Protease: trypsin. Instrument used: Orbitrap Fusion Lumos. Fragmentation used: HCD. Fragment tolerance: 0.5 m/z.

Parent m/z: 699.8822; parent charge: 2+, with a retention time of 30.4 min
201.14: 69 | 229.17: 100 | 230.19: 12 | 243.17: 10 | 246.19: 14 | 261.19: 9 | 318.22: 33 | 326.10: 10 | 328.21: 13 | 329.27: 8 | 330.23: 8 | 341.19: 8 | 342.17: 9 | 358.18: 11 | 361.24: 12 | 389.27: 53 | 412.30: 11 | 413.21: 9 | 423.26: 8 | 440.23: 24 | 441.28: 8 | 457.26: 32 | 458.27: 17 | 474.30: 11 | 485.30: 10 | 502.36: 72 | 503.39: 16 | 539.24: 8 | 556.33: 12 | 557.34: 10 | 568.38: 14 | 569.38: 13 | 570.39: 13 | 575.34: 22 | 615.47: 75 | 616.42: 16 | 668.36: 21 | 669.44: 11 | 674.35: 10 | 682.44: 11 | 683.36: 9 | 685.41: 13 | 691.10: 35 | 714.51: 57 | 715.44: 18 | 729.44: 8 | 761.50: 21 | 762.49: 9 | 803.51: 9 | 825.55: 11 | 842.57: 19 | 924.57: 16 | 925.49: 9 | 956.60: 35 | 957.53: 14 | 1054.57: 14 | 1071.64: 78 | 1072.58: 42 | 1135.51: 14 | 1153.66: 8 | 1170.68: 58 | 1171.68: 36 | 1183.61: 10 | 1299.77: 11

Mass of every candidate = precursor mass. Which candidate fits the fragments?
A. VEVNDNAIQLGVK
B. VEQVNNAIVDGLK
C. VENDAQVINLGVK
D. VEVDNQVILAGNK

Select D (VEVDNQVILAGNK). Matches among the b and y ions: 11 for A, 6 for B, 6 for C and 16 for D.

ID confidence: secure, 99%
What each peak is: b2 = 229.17; y10 = 1071.64; y6 = 615.47; y5 = 502.36; a2 = 201.14; y11 = 1170.68; y7 = 714.51; y4 = 389.27; y10 M+1 = 1072.58; y11 M+1 = 1171.68; y9 = 956.60; precursor-H2O 2+ = 691.10; y3 = 318.22; b6-NH3 = 668.36; y8 = 842.57; y7 M+1 = 715.44; y5 M+1 = 503.39; y6 M+1 = 616.42; y9 M+1 = 957.53; y10-NH3 = 1054.57; b3 = 328.21; b6 = 685.41; b6-NH3 M+1 = 669.44; y8-NH3 = 825.55; y12 = 1299.77; y2-H2O = 243.17; y5-NH3 = 485.30; b5 = 557.34; y2 = 261.19; y11-NH3 = 1153.66; b5-H2O = 539.24